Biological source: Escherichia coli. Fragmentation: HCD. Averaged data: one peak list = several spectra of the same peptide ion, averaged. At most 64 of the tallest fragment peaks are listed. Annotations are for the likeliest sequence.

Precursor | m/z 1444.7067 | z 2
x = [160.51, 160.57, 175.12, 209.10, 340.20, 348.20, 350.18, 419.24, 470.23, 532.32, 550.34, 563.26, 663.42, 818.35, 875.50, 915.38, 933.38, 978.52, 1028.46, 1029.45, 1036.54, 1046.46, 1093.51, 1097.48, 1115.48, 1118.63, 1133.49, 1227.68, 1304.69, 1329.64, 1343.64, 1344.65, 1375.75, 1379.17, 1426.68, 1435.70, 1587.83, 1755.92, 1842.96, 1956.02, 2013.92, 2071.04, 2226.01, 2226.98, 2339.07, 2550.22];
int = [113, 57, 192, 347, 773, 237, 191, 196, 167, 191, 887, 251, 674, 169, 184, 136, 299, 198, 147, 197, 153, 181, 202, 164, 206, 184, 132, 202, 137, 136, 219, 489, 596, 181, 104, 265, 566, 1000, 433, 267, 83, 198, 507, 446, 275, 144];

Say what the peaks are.
  340.20 y3
  550.34 y5
  663.42 y6
  875.50 y8
  1118.63 y10
  1375.75 y12
  1587.83 y14
  1755.92 y16
  1842.96 y17
  1956.02 y18
  978.52 y18 2+
  2071.04 y19
  1344.65 y25 2+
  818.35 b8
  933.38 b9
  1046.46 b10
  1133.49 b11
  2013.92 b19
  2226.01 b21
  2339.07 b22
  1343.64 b25 2+
  1379.17 b26 2+
  470.23 b5-H2O
  915.38 b9-H2O
  1028.46 b10-H2O
  1029.45 b10-NH3
  1115.48 b11-H2O
  1435.70 precursor-H2O 2+
  209.10 internal HA
  348.20 internal PLH
  419.24 internal PLHA
  2226.98 b21 isotope

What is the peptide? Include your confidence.
VTGETNTDDLSPAPDAWSRPDIPLHAL
How sure: firm, 99%

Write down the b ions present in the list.
b8, b9, b10, b11, b19, b21, b22, b25 and b26.

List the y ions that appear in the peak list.
y3, y5, y6, y8, y10, y12, y14, y16, y17, y18, y19 and y25.

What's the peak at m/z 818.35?
m/z 818.35 is assigned as b8, that is, the first 8 residues (VTGETNTD), charge 1+.

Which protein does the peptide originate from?
Aconitate hydratase B (acnB, P36683), residues 173 to 199.